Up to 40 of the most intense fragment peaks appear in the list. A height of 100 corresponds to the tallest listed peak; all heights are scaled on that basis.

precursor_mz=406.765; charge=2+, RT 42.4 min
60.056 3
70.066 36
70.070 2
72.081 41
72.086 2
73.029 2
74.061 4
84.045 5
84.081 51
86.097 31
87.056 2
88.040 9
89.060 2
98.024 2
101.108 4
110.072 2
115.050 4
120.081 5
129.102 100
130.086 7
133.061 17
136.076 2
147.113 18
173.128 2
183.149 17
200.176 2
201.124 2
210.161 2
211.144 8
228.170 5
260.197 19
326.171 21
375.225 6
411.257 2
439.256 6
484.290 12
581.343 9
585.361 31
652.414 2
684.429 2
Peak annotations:
* 147.113 = y1 +K
* 260.197 = y2 +L
* 375.225 = y3 +D
* 585.361 = y5 +PL
* 684.429 = y6 +V
* 228.170 = b2 +KV
* 129.102 = y1-H2O
* 130.086 = y1-NH3
* 210.161 = b2-H2O
* 211.144 = b2-NH3
* 101.108 = a1
* 200.176 = a2
* 326.171 = int(PLD)
* 439.256 = int(PLDL)
* 70.066 = P immonium
* 72.081 = V immonium
* 84.081 = K-NH3 immonium
* 86.097 = L/I immonium
* 88.040 = D immonium
Match: KVPLDLK, firm
PTMs: none
Calculated monoisotopic mass: 811.5167 Da
Explained intensity: 80%
Cleavages seen: 5 of 6
Neutral mass: 811.515 Da
Order not shown by the fragments: P3-L4

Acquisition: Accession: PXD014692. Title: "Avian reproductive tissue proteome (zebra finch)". The sample comes from Taeniopygia guttata. The study characterises the germline-restricted chromosome (GRC) of the zebra finch and tests whether GRC-linked gene paralogs are translated. Testes from seven males and ovaries from two females were analysed by gel-fractionated shotgun proteomics, searching for peptides specific to GRC-linked versus autosomal paralogs. Proteins were subjected to digestion with trypsin. The peptide ions were fragmented by HCD; the mass spectrometer was Q Exactive.